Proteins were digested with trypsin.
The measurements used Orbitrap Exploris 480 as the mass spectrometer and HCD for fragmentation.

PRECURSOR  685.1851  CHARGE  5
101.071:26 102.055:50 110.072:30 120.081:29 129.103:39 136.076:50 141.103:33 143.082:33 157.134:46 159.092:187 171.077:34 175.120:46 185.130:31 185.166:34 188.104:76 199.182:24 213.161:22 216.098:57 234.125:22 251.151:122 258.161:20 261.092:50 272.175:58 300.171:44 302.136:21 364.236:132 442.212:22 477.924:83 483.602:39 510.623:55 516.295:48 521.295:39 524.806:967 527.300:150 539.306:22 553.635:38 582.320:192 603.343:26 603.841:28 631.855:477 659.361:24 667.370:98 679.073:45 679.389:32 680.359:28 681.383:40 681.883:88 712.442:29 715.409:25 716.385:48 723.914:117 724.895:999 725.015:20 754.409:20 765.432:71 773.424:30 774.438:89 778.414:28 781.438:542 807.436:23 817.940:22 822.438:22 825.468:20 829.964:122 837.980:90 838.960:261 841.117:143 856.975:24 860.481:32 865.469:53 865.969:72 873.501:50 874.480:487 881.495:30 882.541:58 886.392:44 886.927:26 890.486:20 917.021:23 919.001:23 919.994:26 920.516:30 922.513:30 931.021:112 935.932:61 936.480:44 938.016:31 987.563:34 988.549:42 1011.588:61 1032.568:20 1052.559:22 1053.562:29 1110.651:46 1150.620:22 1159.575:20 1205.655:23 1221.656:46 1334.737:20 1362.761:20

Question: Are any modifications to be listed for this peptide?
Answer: No, nothing to report.

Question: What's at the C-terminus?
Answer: Arginine, i.e. R.

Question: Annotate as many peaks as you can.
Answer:
101.07	imm(Q)
102.06	imm(E)
110.07	imm(H)
136.08	imm(Y)
157.13	int AI-CO
159.09	imm(W)
175.12	y1
185.13	int AI
251.15	b2
272.18	int LW-CO
300.17	int LW
302.14	int TEA
364.24	b3
483.60	y11³⁺
516.30	y8-NH3²⁺
521.30	y12³⁺
524.81	y8²⁺
527.30	b4
539.31	b9²⁺
582.32	y9²⁺
603.34	b10²⁺
603.84	b10²⁺+i
631.86	y10²⁺
659.36	y16³⁺
667.37	b11²⁺
715.41	b12-NH3²⁺
716.39	y11-NH3²⁺
723.91	b12²⁺
724.90	y11²⁺
765.43	b13-H2O²⁺
774.44	b13²⁺
781.44	y12²⁺
829.96	b14-H2O²⁺
837.98	y13²⁺
838.96	b14²⁺
865.47	b15-H2O²⁺
865.97	b15-NH3²⁺
873.50	y14²⁺
874.48	b15²⁺
881.50	b7
922.51	b16-NH3²⁺
931.02	b16²⁺
938.02	y15²⁺
987.56	b17²⁺
988.55	y16²⁺

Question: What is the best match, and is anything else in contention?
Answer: LHLYPKEPVQQLTEAILWVDPQEHLIRR
Conf.: very high, 99%

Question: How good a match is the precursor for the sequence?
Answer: Calculation gives m/z 685.1807, hence an error of +6.4 ppm.

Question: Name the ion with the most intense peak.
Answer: The signal at m/z 724.895 corresponds to y11²⁺, namely the last 11 residues (WVDPQEHLIRR), charge 2+.

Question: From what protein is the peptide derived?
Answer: Outer-membrane lipoprotein carrier protein (DVU_1668, Q72BG8, Nitratidesulfovibrio vulgaris), residues 144 to 171.

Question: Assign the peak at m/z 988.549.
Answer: It is y16²⁺ at m/z 988.549: the last 16 residues (TEAILWVDPQEHLIRR), charge 2+.